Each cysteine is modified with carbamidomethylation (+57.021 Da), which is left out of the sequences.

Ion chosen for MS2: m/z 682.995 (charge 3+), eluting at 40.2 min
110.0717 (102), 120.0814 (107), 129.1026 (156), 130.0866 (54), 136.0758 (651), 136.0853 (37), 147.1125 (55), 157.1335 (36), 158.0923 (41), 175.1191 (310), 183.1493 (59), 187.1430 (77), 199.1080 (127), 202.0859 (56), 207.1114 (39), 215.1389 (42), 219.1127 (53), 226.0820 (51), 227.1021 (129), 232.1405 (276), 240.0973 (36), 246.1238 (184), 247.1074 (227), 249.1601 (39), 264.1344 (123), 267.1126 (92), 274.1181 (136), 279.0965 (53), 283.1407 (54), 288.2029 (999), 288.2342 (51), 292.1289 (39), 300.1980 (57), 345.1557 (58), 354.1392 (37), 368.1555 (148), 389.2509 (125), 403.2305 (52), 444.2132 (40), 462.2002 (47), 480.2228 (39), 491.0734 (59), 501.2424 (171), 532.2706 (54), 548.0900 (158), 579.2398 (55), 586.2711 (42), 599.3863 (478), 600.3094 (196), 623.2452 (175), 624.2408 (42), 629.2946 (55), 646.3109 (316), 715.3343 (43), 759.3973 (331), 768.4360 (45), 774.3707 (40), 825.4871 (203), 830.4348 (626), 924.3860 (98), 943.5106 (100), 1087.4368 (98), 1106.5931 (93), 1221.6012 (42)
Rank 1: QYAYDGKDYIALNEDLR
Chance of being right: 0.70
Competing matches: QYAYDGKDYLALNEDLR 0.30
Mass alone cannot separate the I and L versions.
Measured neutral mass: 2045.963 Da
Fragment ions (first sequence): 175.1191 [y1], 288.2029 [y2], 403.2305 [y3], 532.2706 [y4], 646.3109 [y5], 759.3973 [y6], 830.4348 [y7], 943.5106 [y8], 1106.5931 [y9], 1221.6012 [y10], 292.1289 [b2], 158.0923 [y1-NH3], 629.2946 [y5-NH3], 274.1181 [b2-H2O], 345.1557 [b3-H2O], 623.2452 [b5-H2O], 624.2408 [b5-NH3], 924.3860 [b8-NH3], 462.2002 [b8-H2O 2+], 1087.4368 [b9-NH3], 264.1344 [a2], 279.0965 [internal-YD], 136.0758 [Y immonium]

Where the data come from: Sample source (organism): Homo sapiens. The experiment used HCD for fragmentation.